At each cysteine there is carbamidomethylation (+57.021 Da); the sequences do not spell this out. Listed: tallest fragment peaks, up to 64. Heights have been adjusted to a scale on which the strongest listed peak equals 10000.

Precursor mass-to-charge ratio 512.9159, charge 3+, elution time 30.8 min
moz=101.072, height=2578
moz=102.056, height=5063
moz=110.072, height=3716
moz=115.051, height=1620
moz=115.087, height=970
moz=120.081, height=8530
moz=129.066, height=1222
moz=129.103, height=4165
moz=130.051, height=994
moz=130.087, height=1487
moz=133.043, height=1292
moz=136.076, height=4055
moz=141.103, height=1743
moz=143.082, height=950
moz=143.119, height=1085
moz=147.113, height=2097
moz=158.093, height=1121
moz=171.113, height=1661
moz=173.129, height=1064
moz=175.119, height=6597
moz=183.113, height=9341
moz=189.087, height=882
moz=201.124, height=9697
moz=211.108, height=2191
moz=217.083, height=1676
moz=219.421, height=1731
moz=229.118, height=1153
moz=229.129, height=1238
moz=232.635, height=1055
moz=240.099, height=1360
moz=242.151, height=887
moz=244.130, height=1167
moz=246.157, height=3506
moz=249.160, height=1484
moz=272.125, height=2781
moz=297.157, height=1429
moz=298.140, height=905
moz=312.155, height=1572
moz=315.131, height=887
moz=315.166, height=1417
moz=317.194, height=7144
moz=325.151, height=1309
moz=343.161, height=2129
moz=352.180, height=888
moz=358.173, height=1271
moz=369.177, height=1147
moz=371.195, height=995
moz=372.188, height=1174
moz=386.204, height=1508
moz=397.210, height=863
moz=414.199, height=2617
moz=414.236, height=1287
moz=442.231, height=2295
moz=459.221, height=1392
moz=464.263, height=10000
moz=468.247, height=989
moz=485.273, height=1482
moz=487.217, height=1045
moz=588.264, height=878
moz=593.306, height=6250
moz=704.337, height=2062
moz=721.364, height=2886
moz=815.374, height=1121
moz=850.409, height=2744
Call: EVTDK[+114.0429]EQEFAAR (prob. 99%)
Modified residues: a diglycine remnant of ubiquitin on K5; Formula: C64H101N19O25; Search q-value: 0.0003; Protein match: Band 4.1-like protein 3 (EPB41L3, Q9Y2J2); Organism: Homo sapiens; Observed mass: 1535.726 Da; Residues whose order the peaks leave open: E1-V2, T3-K5
Peak annotations: imm Q (101.072), a1 (102.056), int(AA-CO) (115.087), imm F (120.081), int(AA) (143.082), y1-NH3 (158.093), y1 (175.119), int(TD-CO) (189.087), a2 (201.124), b2-H2O (211.108), int(TD) (217.083), b2 (229.118), y2-NH3 (229.129), y4 2+ (232.635), y2 (246.157), y5 2+ (297.157), b3-H2O (312.155), y3 (317.194), y6-H2O 2+ (352.180), int(DK[+114.0429]) (358.173), int(K[+114.0429]E) (372.188), int(TDK[+114.0429]) (459.221), y4 (464.263), int(DK[+114.0429]E) (487.217), int(TDK[+114.0429]E) (588.264), y5 (593.306), y6 (721.364), y7 (850.409)

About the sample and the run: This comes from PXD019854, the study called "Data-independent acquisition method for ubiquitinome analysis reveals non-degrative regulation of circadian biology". The specimen is from Homo sapiens. The digestion used trypsin. The mass spectrometer used was Q Exactive, with HCD as the fragmentation method.